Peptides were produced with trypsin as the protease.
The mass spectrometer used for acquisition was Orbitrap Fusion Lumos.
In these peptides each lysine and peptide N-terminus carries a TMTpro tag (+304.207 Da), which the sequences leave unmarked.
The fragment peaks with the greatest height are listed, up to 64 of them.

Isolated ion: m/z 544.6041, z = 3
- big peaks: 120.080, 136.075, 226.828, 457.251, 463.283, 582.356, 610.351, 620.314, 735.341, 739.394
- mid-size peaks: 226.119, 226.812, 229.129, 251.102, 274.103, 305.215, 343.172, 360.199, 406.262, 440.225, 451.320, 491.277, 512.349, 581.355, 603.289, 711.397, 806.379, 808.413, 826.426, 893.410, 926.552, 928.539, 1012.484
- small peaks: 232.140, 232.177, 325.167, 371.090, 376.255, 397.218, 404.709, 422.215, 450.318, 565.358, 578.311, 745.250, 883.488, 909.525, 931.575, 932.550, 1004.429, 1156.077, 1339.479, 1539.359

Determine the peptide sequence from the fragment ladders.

Precursor m/z 544.6041 at 3+ works out to 1630.790 Da neutral mass.

Here is the y series, read from the C-terminus and starting from water plus a proton (19.018):
y2 232.140: +213.122 = a gap that fits G + R, or N + V (order open)
y3 360.199: +128.059 = Q
y4 457.251: +97.052 = P
y5 620.314: +163.063 = Y
y6 735.341: +115.027 = D
y7 806.379: +71.038 = A
y8 893.410: +87.031 = S
What remains between the final y ion and the whole peptide (MH+)? 738.39 = a stretch that the mass alone does not identify

b fragments, read from the N-terminus, starting with one proton (1.007):
b1 406.262: +405.255 = T with the terminal +304.21
b2 463.283: +57.021 = G
b3 610.351: +147.068 = F
b4 739.394: +129.043 = E
b5 826.426: +87.032 = S
b7 1012.484: +186.058 = a gap that fits A + D, or E + G (order open)

What the steps support is TGFESADYPQ(213.122 Da); they leave the rest open.

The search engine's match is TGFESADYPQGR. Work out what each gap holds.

213.122 Da is GR, whose residues add up to 213.123.
Total: 1630.791 Da calculated, 1630.790 Da from the precursor.

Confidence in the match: 99%
Peak identities:
- 232.140: y2
- 360.199: y3
- 457.251: y4
- 229.129: y4^2+
- 620.314: y5
- 735.341: y6
- 806.379: y7
- 893.410: y8
- 406.262: b1
- 463.283: b2
- 610.351: b3
- 739.394: b4
- 826.426: b5
- 1012.484: b7
- 343.172: y3-17
- 440.225: y4-17
- 603.289: y5-17
- 808.413: b5-18
- 582.356: a3
- 711.397: a4
- 226.119: internal-PQ
- 274.103: internal-SAD
- 120.080: imm. F
- 136.075: imm. Y
- 305.215: whole tag